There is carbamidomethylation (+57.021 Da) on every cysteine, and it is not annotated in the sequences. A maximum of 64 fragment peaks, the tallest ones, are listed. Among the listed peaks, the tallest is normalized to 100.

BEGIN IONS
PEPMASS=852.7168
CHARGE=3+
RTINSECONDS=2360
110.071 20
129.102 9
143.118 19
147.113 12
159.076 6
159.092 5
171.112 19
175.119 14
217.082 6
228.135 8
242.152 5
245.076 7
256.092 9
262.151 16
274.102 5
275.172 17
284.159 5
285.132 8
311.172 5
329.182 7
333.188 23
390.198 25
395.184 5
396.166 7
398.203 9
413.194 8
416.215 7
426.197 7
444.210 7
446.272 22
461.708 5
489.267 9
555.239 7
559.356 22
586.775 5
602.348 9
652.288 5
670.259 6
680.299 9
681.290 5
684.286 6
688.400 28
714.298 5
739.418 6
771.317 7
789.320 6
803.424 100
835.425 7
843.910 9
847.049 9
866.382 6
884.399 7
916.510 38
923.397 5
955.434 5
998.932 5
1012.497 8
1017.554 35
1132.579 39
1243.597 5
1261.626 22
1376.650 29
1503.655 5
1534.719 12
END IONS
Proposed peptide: QFHFHWGITDDCGSEHLVDGAK (99%)
Elemental formula: C113H158N32O35S | Error: -0.1 ppm | Explained intensity: 26% | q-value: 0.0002 | Observed mass: 2555.129 Da
Fragment annotation: 110.071 = imm. H; 129.102 = y1-H2O; 147.113 = y1; 159.092 = imm. W; 256.092 = internal-GSE-H2O; 274.102 = internal-GSE; 275.172 = y3; 390.198 = y4; 395.184 = b3-H2O; 396.166 = b3-NH3; 413.194 = b3; 461.708 = b7-H2O++; 489.267 = y5; 586.775 = y11++; 602.348 = y6; 680.299 = b5-NH3; 684.286 = b11-NH3++; 739.418 = y7; 847.049 = p-NH3+++; 866.382 = b6-NH3; 923.397 = b7-NH3; 998.932 = y18++; 1012.497 = y10; 1503.655 = y14

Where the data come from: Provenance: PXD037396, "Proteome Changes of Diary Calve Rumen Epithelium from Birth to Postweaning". The sample analysed here came from Bos taurus. Experimental condition: strain: Holstein; material: rumen epithelium. enzyme=trypsin. Mass spectrometer: Q Exactive HF. Fragmentation method: HCD.